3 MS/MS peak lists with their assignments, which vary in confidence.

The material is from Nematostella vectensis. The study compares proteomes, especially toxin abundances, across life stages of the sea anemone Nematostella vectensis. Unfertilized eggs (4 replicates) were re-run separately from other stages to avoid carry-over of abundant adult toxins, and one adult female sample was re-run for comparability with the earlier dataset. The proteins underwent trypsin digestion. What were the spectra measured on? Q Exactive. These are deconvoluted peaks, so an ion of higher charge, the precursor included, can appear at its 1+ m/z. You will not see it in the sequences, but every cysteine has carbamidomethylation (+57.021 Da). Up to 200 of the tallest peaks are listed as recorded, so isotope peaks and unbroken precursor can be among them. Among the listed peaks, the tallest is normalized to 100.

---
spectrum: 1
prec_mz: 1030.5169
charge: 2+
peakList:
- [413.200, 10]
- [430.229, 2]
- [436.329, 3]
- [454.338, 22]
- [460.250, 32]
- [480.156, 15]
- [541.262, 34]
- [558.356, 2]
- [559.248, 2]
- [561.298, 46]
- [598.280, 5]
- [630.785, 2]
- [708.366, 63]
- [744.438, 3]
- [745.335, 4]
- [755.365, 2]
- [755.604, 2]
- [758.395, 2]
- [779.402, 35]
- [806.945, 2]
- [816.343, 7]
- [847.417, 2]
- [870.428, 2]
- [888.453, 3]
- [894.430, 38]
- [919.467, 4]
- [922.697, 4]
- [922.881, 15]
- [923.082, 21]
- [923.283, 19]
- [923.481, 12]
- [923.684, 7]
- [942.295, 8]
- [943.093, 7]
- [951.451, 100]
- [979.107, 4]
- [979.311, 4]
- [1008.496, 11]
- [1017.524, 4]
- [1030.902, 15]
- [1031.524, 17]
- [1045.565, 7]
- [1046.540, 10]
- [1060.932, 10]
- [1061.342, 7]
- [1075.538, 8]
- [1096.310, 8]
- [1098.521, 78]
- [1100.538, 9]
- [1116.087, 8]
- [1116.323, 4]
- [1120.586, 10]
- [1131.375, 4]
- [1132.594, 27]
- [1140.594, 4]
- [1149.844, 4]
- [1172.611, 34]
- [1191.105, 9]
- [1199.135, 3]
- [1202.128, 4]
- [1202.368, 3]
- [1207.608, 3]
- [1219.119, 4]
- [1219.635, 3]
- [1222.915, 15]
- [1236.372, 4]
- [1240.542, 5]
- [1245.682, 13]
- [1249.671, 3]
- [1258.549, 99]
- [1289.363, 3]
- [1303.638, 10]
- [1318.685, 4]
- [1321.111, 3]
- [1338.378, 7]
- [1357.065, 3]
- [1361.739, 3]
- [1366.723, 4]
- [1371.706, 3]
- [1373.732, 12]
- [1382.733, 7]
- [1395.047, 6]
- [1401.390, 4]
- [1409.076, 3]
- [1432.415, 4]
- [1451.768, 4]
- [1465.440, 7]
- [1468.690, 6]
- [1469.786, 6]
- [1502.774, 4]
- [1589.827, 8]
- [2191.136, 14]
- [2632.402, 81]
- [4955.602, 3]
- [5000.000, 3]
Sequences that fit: no reliable match

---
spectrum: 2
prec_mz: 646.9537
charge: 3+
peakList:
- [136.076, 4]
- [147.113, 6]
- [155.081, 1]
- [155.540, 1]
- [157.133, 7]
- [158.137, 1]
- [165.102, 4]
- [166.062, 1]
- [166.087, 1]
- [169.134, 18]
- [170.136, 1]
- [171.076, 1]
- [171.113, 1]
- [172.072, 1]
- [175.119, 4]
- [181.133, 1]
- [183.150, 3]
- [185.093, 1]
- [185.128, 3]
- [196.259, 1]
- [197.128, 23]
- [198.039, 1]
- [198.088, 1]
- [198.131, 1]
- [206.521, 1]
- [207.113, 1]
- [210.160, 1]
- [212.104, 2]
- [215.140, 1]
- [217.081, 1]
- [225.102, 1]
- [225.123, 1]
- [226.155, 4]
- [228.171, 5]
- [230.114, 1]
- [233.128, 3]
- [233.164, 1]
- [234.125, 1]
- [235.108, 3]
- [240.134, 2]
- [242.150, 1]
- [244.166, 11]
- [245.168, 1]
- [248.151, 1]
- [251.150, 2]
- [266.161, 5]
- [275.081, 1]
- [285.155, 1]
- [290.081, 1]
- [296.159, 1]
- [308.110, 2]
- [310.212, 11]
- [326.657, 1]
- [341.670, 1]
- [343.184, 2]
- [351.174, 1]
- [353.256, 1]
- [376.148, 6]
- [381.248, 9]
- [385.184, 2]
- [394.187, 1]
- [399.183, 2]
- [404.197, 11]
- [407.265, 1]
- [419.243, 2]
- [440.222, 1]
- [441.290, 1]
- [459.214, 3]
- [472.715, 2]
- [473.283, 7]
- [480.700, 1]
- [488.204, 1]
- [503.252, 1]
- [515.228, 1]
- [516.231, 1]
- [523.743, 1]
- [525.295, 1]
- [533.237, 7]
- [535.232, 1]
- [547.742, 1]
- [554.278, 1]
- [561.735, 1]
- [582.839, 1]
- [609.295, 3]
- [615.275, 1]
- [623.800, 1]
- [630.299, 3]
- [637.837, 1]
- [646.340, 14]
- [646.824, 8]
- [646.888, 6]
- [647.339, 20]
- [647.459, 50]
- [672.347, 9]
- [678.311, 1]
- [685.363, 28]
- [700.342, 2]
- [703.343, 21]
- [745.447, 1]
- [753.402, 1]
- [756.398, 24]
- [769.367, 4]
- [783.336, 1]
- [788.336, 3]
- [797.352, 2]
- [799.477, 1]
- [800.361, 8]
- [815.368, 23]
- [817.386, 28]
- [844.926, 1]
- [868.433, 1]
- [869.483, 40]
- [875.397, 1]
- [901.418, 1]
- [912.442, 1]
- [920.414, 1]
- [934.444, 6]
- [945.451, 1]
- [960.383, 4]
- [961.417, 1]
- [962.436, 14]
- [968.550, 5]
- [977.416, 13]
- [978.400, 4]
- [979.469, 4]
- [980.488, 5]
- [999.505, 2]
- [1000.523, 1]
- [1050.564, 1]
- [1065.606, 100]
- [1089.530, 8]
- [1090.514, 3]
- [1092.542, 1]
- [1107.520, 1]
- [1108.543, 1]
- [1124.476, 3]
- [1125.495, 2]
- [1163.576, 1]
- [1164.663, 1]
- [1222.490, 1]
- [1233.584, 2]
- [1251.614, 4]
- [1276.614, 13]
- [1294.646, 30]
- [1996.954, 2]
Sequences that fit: unassigned

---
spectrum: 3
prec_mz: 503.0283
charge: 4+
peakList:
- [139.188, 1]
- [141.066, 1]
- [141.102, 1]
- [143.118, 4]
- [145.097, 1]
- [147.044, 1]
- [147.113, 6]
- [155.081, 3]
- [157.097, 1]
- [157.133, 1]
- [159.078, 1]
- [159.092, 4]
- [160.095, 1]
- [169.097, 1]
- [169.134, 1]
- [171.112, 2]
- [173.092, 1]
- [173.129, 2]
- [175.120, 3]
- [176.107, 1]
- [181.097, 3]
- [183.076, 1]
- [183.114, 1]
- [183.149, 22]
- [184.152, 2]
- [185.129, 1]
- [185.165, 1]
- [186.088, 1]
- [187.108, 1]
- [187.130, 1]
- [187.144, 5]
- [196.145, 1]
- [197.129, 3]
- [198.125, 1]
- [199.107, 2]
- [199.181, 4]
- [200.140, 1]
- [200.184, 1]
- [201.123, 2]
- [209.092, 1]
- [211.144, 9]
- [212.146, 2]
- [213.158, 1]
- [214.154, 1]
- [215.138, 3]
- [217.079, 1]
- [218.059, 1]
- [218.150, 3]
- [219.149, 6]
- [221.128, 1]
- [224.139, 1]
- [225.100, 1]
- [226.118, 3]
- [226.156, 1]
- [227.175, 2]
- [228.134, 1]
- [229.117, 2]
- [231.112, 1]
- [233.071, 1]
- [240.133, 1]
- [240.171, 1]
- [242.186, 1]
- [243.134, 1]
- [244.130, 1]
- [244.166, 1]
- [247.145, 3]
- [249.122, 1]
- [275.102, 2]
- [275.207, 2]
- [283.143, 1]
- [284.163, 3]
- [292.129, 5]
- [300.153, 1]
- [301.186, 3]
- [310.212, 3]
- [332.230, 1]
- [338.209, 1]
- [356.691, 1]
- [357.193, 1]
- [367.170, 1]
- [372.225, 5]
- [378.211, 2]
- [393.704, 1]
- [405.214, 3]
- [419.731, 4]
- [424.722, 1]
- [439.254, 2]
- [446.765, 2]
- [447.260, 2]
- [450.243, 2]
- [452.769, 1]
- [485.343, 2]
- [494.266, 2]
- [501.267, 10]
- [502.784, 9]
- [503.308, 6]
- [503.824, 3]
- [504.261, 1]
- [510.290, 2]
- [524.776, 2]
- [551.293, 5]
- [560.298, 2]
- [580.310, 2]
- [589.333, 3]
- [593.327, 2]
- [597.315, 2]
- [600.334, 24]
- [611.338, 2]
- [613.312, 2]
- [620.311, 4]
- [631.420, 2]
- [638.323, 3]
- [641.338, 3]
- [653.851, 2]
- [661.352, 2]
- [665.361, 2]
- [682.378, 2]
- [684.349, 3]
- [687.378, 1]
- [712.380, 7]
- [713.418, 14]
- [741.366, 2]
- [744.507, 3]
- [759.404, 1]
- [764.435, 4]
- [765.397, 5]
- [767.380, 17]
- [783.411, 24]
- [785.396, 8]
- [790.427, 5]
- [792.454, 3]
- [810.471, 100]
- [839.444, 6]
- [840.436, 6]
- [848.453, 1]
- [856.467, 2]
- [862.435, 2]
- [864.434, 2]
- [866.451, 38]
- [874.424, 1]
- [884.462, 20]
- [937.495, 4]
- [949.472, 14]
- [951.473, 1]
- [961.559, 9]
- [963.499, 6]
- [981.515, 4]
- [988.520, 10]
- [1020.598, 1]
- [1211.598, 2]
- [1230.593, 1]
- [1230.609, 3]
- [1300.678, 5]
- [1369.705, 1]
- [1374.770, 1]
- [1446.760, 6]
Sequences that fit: no peptide assigned